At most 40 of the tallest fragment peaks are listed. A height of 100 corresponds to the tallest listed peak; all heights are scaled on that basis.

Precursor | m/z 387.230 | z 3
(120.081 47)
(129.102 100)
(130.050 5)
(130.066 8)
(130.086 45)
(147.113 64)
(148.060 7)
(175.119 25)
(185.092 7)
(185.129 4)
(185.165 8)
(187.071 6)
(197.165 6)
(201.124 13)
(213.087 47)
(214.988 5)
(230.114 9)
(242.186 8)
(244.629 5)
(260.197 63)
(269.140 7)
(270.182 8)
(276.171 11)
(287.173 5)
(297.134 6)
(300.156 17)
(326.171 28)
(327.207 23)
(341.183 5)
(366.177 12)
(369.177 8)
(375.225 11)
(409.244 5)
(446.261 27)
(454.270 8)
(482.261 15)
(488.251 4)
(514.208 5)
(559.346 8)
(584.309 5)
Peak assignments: 147.113 y1, 260.197 y2, 375.225 y3, 446.261 y4, 559.346 y5, 276.171 b2, 488.251 b4, 244.629 b4^2, 129.102 y1-H2O, 130.086 y1-NH3, 242.186 y2-H2O, 584.309 b5-NH3, 185.092 int PD-CO, 185.129 int LA, 187.071 int AD, 213.087 int PD, 300.156 int LAD, 326.171 int PDL, 341.183 int KPD, 454.270 int KPDL, 120.081 imm(F)
Candidate: FKPDLLADLK
P(correct): 99%
Elemental formula: C55H90N12O15 | Explained intensity: 75% | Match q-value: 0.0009 | Species: Treponema denticola | Observed mass: 1158.668 Da

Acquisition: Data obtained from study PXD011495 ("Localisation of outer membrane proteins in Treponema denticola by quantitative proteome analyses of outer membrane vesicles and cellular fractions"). The sample comes from Treponema denticola ATCC 35405. Proteins were subjected to digestion with trypsin. Mass spectrometer: Q Exactive. Fragmentation method: HCD.